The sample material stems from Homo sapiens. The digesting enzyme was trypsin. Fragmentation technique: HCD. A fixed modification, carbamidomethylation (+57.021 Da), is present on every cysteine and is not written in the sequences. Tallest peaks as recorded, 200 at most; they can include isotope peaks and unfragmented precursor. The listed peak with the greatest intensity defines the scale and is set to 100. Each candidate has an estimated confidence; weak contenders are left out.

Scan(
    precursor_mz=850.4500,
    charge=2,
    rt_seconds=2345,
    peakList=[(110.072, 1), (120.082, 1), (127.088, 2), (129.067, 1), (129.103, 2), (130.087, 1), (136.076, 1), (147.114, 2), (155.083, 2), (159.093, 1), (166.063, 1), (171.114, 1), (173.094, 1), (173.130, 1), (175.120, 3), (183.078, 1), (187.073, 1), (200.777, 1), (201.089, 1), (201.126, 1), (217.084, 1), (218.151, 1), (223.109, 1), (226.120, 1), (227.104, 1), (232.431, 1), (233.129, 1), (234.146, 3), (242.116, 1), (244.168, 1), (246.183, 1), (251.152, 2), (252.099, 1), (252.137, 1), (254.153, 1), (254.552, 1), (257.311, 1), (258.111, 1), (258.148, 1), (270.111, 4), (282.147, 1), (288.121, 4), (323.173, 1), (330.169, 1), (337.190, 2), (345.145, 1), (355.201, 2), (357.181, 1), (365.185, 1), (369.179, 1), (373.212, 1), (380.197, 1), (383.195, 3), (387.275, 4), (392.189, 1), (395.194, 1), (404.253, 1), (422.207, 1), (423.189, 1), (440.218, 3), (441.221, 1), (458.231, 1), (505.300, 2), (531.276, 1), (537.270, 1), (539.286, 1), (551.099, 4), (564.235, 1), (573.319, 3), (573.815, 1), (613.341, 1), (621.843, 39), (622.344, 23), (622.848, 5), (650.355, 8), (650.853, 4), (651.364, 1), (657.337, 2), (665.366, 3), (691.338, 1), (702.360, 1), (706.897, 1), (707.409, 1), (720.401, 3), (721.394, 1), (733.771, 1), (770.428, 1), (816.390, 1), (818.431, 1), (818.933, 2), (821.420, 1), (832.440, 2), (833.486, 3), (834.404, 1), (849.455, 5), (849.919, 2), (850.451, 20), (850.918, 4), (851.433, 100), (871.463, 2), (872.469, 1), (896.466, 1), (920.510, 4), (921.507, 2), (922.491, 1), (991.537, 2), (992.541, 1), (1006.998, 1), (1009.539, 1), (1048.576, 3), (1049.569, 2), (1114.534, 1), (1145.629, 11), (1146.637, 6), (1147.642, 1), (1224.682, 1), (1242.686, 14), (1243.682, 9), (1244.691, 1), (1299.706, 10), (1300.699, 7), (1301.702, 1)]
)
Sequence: EASLGPPGASLSQTGLSK
Posterior probability: 99%
Lower-ranked matches: -
Mods: none; Elemental formula: C72H122N20O27; Theoretical neutral mass: 1698.8788 Da; Explained intensity: 56%; Organism: Homo sapiens; Residues whose order the peaks leave open: E1-A2, S12-Q13, G15-L16
Peak annotations: 127.088 (int(GP-CO)), 129.067 (int(GA)), 129.103 (y1-H2O), 130.087 (y1-NH3), 147.114 (y1), 155.083 (int(GP)), 171.114 (int(LG)), 173.094 (a2), 173.130 (int(SL-CO)), 183.078 (b2-H2O), 201.089 (b2), 201.126 (int(SL)), 226.120 (int(PGA)), 234.146 (y2), 252.137 (int(GPP)), 258.148 (int(SLG)), 270.111 (b3-H2O), 288.121 (b3), 323.173 (int(PPGA)), 355.201 (int(SLGP)), 383.195 (b4-H2O), 404.253 (y4), 440.218 (b5-H2O), 441.221 (b5-H2O+i), 458.231 (b5), 505.300 (y5), 537.270 (b6-H2O), 573.319 (y12^2), 573.815 (y12^2+i), 613.341 (y13-NH3^2), 621.843 (y13^2), 622.344 (y13^2+i), 622.848 (y13^2+2i), 650.355 (y14^2), 650.853 (y14^2+i), 691.338 (b8-H2O), 706.897 (y15^2), 720.401 (y7), 833.486 (y8), 850.451 (p^2), 920.510 (y9), 921.507 (y9+i), 991.537 (y10), 992.541 (y10+i), 1048.576 (y11), 1145.629 (y12), 1146.637 (y12+i), 1147.642 (y12+2i), 1224.682 (y13-H2O), 1242.686 (y13), 1243.682 (y13+i), 1244.691 (y13+2i), 1299.706 (y14), 1300.699 (y14+i), 1301.702 (y14+2i)